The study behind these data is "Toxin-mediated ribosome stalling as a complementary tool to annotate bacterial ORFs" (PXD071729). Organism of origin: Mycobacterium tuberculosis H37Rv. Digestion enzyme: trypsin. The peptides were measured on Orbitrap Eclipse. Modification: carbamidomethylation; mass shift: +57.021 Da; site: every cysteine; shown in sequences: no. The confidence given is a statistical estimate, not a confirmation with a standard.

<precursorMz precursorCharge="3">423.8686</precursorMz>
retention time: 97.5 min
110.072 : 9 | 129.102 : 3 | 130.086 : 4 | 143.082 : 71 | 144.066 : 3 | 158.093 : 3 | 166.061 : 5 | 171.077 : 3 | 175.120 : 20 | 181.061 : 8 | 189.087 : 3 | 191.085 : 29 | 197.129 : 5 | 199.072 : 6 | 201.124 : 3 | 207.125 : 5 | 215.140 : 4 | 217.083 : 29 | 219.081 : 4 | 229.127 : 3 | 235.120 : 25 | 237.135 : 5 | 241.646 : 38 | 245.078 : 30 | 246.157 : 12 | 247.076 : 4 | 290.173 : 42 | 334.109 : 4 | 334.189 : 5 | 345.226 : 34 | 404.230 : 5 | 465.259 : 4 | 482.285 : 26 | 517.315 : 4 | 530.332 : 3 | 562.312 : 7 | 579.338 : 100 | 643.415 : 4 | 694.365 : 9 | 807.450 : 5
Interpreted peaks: 175.120 = y1 | 246.157 = y2 | 345.226 = y3 | 482.285 = y4 | 241.646 = y4^2 | 579.338 = y5 | 290.173 = y5^2 | 694.365 = y6 | 807.450 = y7 | 404.230 = y7^2 | 219.081 = b2 | 334.109 = b3 | 158.093 = y1-NH3 | 229.127 = y2-NH3 | 465.259 = y4-NH3 | 562.312 = y5-NH3 | 191.085 = a2 | 207.125 = int. PH-CO | 217.083 = int. DE-CO | 235.120 = int. PH | 237.135 = int. HV | 245.078 = int. DE | 247.076 = int. MD | 334.189 = int. PHV | 110.072 = imm. H
Candidates, best first: {"SMDELDPHVAR": 0.99}
Calculated monoisotopic mass: 1268.5819 Da
Precursor error: +1.6 ppm
Bond coverage: 9 of 10
Precursor neutral mass: 1268.584 Da
Order not shown by the fragments: S1-M2